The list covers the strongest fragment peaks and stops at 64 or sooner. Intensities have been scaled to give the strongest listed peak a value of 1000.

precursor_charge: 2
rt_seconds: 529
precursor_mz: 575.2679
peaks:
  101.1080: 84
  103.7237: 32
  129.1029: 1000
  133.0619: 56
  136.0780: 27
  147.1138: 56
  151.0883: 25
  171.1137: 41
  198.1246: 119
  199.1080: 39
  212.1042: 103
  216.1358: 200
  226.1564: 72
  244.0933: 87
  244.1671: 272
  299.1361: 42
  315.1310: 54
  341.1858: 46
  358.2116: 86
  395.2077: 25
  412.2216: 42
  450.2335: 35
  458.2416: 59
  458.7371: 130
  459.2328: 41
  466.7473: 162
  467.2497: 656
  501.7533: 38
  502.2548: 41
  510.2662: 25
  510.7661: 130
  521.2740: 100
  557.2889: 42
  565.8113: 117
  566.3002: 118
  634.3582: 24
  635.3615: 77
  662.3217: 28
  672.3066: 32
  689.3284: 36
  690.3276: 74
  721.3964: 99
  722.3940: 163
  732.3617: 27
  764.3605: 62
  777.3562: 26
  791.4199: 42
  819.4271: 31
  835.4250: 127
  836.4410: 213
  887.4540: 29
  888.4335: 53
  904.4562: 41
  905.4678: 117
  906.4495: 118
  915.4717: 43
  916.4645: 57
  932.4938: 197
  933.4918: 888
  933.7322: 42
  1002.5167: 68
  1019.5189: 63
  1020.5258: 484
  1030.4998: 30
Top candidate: DQAAGAADTMAK, probability 90%
PTMs: none; Chemical formula: C45H76N14O19S; Cleavages seen: 5 of 11; Measured neutral mass: 1148.521 Da
Identified fragments: imm. K 101.1080, y1-H2O 129.1029, y1 147.1138, b2 244.0933, b3 315.1310, y4 450.2335, y7-H2O 689.3284, y8 764.3605, y10-H2O 888.4335, y10 906.4495
Probably mixed in: KSPNSLYNPK, charge 2, m/z 574.31; its peaks: b2 216.1358, y2 244.1671, y3 358.2116, y4 521.2740, y5 634.3582, b8 904.4562, y9 1019.5189

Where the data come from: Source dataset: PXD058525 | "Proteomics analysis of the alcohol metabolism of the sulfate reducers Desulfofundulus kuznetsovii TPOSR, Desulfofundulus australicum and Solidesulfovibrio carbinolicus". Recorded for this sample: material: cells; genotype: wild type; treatment: electron donor: ethanol; dose: 20 mM; medium: sulfate basal medium with cobalt and vitamin B12; time: mid-exponential phase. Digestion of the proteins employed trypsin. The instrument in this experiment was Orbitrap Exploris 480; ions were fragmented by HCD.